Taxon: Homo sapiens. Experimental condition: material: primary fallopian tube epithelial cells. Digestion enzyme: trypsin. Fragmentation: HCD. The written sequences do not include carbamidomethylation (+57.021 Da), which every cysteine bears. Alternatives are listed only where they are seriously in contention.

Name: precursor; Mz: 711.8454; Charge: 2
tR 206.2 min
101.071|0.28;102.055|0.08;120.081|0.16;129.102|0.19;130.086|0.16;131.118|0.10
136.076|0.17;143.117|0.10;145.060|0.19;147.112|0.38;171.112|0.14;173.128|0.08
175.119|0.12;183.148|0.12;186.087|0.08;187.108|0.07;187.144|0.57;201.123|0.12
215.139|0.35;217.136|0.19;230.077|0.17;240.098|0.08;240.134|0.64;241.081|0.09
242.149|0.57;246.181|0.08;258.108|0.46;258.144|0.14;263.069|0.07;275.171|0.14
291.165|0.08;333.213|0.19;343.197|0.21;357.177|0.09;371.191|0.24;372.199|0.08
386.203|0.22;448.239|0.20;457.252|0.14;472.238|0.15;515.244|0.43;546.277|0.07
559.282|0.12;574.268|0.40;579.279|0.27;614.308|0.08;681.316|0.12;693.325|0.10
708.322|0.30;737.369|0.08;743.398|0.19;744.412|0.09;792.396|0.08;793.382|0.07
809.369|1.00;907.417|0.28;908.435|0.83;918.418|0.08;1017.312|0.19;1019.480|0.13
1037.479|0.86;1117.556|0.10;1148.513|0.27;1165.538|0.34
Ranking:
1. (carb)-TLQEVTEMDSVK | 0.99
Modifications: carbamylation on the N-terminus
Elemental formula: C58H99N15O24S
Theoretical neutral mass: 1421.6708 Da
Mass error: +3.8 ppm
Cleavages seen: 11 of 11
From protein: Epiplakin (EPPK1, P58107)
Measured neutral mass: 1421.676 Da
Order not fixed by the main ion series: none
Explained peaks:
809.369: y7
1037.479: y9
908.435: y8
240.134: b2-H2O
242.149: int. LQ
258.108: int. QE
515.244: b4
574.268: y10-H2O++
147.112: y1
1165.538: y10
708.322: y6
101.071: imm(Q)
579.279: y5
1148.513: y10-NH3
371.191: int. LQE
386.203: b3
448.239: y4
333.213: y3
145.060: b1
129.102: y1-H2O
130.086: y1-NH3
258.144: b2
201.123: int. VT
357.177: int. QEV
614.308: b5
173.128: int. VT-CO
102.055: imm(E)
246.181: y2
240.098: int. QE-H2O
187.108: int. SV